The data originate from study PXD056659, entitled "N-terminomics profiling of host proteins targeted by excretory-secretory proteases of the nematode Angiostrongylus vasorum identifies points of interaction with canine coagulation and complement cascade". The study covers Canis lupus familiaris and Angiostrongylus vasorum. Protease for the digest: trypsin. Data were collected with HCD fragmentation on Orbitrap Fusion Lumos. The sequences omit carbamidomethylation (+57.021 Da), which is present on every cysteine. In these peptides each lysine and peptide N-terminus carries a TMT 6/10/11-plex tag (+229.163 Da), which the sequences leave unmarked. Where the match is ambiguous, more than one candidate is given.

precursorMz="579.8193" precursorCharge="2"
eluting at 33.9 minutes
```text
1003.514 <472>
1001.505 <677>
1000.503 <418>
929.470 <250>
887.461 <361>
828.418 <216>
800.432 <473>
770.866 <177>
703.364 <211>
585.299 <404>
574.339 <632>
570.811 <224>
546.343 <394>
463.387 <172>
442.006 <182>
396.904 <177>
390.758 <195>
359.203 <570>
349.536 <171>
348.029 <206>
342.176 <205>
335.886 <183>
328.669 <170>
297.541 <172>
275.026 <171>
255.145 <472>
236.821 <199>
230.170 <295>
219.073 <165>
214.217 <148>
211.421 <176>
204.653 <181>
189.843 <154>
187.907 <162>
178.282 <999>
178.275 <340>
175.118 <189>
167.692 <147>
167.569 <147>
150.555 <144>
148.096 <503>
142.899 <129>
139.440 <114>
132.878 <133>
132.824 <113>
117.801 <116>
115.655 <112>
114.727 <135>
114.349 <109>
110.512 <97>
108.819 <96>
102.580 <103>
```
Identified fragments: [(175.118, "y1 +R"), (359.203, "y3 +SP"), (585.299, "y5 +PE"), (828.418, "y8 +GSV"), (574.339, "b4"), (800.432, "b6 +PE"), (887.461, "b7 +S"), (255.145, "y2-17"), (342.176, "y3-17"), (546.343, "a4"), (570.811, "prec-18^2"), (230.170, "cleaved tag")]
Call: TGSVPESPR, 0.98
Formula: C46[13C]4H84N13[15N]O17
Theoretical neutral mass: 1157.6243 Da
Mass error: -0.3 ppm
Intensity explained: 34%
Bonds covered: 5 of 8
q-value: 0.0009
Termini: one end was not made by the enzyme